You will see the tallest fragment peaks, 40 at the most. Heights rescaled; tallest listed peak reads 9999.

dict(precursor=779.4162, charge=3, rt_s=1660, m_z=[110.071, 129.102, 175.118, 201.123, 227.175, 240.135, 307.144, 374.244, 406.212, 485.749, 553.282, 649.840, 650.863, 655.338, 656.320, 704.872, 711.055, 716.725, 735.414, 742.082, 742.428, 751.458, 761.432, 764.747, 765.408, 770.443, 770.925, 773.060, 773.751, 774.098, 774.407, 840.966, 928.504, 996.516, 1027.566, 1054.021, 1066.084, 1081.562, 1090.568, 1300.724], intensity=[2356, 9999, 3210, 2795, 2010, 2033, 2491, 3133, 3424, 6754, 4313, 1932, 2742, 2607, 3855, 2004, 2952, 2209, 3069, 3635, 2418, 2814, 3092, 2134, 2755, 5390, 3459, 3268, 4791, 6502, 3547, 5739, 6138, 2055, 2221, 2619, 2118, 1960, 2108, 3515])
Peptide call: GMPVRDTGRPIEVPVGQCVLGR
Certainty: highly likely
PTMs: none | Monoisotopic mass: 2335.2253 Da | Error: +0.6 ppm | Cleavages seen: 7 of 21 | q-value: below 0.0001 | From protein: ATP synthase subunit beta (atpD, B2UNX4) | Residues: 73-94 | Protein's organism: Akkermansia muciniphila | Observed mass: 2335.227 Da
Fragment assignments:
* 175.12 = y1
* 485.75 = b9^2
* 655.34 = b12^2
* 656.32 = b6
* 704.87 = b13^2
* 716.73 = y20^3
* 840.97 = y16^2
* 928.50 = y9
* 996.52 = b19^2
* 1027.57 = y10
* 1066.08 = y20-NH3^2
* 1081.56 = b21^2

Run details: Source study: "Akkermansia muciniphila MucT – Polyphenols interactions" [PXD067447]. The sample was taken from Akkermansia muciniphila ATCC BAA-835. Protein digestion was performed with trypsin. Instrument used: Orbitrap Exploris 480. Fragmentation used: HCD.